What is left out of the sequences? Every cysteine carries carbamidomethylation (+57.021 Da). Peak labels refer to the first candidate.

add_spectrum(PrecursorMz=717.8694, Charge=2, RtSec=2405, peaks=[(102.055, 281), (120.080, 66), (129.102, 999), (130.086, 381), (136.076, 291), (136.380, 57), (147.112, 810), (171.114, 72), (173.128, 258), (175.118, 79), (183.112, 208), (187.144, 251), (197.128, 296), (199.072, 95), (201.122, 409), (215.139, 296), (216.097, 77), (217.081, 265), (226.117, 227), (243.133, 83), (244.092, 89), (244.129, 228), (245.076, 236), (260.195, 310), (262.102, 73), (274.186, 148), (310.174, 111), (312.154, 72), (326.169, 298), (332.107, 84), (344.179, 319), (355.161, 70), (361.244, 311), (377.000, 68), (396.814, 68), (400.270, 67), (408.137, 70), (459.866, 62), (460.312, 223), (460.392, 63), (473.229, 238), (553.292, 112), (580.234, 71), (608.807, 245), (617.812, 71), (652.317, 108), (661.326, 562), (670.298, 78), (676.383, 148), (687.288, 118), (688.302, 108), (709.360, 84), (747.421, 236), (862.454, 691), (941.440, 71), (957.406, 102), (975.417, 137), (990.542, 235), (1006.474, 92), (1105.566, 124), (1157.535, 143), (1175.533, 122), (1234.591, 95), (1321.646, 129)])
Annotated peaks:
m/z 147.112: y1+ +K
m/z 260.195: y2+ +I
m/z 361.244: y3+ +T
m/z 460.312: y4+ +V
m/z 676.383: y6+ +SE
m/z 747.421: y7+ +A
m/z 862.454: y8+ +D
m/z 990.542: y9+ +K
m/z 1105.566: y10+ +D
m/z 553.292: y10++
m/z 617.812: y11++ +E
m/z 1321.646: y12+ +S
m/z 661.326: y12++
m/z 201.122: b2+ +IS
m/z 688.302: b6+
m/z 975.417: b9+ +ASE
m/z 1175.533: b11+ +VT
m/z 129.102: y1-H2O+
m/z 130.086: y1-NH3+
m/z 608.807: y11-H2O++
m/z 652.317: y12-H2O++
m/z 183.112: b2-H2O+
m/z 312.154: b3-H2O+
m/z 670.298: b6-H2O+
m/z 957.406: b9-H2O+
m/z 1157.535: b11-H2O+
m/z 173.128: a2+
m/z 709.360: parent-NH3++
m/z 187.144: int. TI-CO
m/z 197.128: int. TI-H2O
m/z 199.072: int. SE-H2O
m/z 215.139: int. TI
m/z 217.081: int. SE
m/z 244.129: int. DK
m/z 245.076: int. ED
m/z 332.107: int. SED
m/z 102.055: imm E
Leading candidate: ISEDKDASEVTIK (99%)
Elemental formula: C60H103N15O25 | Precursor error: -0.5 ppm | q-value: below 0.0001 | From protein: Hepatocyte growth factor receptor (MEDL_1022, A0A8S3PRS7) | Species: Mytilus edulis | Precursor neutral mass: 1433.724 Da | Stretches of unproven order: S8-E9

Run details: The material is from Mytilus edulis. Conditions of this sample: material: digestive gland mitochondria; extract: phosphoprotein enrichment; treatment: normoxic control. The digestion used trypsin. Run on Q Exactive.